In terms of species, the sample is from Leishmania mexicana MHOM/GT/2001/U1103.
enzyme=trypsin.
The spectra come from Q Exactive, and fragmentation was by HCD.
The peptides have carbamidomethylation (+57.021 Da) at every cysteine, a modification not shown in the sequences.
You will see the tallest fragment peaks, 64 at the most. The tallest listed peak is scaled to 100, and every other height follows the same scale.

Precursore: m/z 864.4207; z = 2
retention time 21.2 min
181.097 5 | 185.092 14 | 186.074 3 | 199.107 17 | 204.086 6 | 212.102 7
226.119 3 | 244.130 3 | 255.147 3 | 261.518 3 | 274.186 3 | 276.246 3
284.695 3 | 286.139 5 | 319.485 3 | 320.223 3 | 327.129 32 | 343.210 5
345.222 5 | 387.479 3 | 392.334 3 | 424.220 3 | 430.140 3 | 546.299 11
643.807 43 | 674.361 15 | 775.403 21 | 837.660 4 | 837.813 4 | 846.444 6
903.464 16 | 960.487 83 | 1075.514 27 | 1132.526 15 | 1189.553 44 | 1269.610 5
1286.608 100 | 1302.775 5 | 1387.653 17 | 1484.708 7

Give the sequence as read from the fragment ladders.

A neutral mass of 1726.827 Da follows from the precursor at m/z 864.4207 with charge 2+.

In the y series, reading runs from the C-terminus and begins at water plus a proton (19.018):
y2 274.186: +255.168 = possibly R + V (order not shown)
y3 345.222: +71.036 = A
y5 546.299: +201.077 = possibly N + S (order not shown)
y6 674.361: +128.062 = Q
y7 775.403: +101.042 = T
y8 846.444: +71.041 = A
y9 903.464: +57.020 = G
y10 960.487: +57.023 = G
y11 1075.514: +115.027 = D
y12 1132.526: +57.012 = G
y13 1189.553: +57.027 = G
y14 1286.608: +97.055 = P
y15 1387.653: +101.045 = T
y16 1484.708: +97.055 = P
Subtracting the last y ion from MH+: 243.13 = possibly D + K, or R + S (order not shown)

Partial sequence: (243.13 Da)PTPGGDGGATQ(201.077 Da)A(255.168 Da).

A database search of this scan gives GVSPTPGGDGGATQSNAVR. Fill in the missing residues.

243.13: GVS, 243.122 by calculation
201.077: SN, 201.075 by calculation
255.168: VR, 255.170 by calculation
Its calculated mass is 1726.823 Da, and the precursor gives 1726.827.

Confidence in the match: firm, 99%
Marked peaks: 181.097 (int PT-H2O), 185.092 (int SP), 199.107 (int PT), 212.102 (int PGG), 226.119 (b3-H2O), 244.130 (b3), 274.186 (y2), 286.139 (int SPT), 327.129 (int PGGD), 345.222 (y3), 424.220 (b5-H2O), 546.299 (y5), 643.807 (y14 2+), 674.361 (y6), 775.403 (y7), 846.444 (y8), 903.464 (y9), 960.487 (y10), 1075.514 (y11), 1132.526 (y12), 1189.553 (y13), 1286.608 (y14), 1387.653 (y15), 1484.708 (y16)